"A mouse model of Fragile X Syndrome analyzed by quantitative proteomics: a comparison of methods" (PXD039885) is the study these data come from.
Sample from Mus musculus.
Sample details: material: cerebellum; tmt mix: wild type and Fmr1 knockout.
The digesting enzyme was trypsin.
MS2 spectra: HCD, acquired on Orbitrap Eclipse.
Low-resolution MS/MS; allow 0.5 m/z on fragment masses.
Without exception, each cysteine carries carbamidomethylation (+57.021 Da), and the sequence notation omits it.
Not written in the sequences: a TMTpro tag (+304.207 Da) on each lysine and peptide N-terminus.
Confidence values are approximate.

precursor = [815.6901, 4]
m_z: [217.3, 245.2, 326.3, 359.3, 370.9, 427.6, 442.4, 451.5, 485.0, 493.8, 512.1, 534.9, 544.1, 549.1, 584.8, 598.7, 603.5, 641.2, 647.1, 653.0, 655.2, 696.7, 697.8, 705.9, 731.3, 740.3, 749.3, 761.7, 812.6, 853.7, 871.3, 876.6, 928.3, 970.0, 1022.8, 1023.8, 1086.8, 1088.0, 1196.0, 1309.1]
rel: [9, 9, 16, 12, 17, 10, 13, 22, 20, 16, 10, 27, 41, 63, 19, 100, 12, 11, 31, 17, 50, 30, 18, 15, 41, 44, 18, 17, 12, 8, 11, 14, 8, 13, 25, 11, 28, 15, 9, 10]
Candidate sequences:
#1 AQVHLDQVITSPFNTAFPLDYM(+15.99)K (0.99)
Modified residues: oxidation on M22 | Mass error: +2.1 ppm | Backbone bonds with an ion: 15 of 22 | Protein match: Ankyrin-2 (Ank2, Q8C8R3) | Observed mass: 3258.731 Da
Marked peaks:
  451.5 y1
  761.7 y3
  876.6 y4
  1086.8 y6
  544.1 y6++
  653.0 y8++
  603.5 b3
  370.9 b4++
  853.7 b5
  427.6 b5++
  485.0 b6++
  549.1 b7++
  1309.1 b9
  655.2 b9++
  705.9 b10++
  749.3 b11++
  871.3 b13++
  928.3 b14++
  970.0 b15-H2O++
  598.7 y2 or b8++
  740.3 b11-H2O++ or b4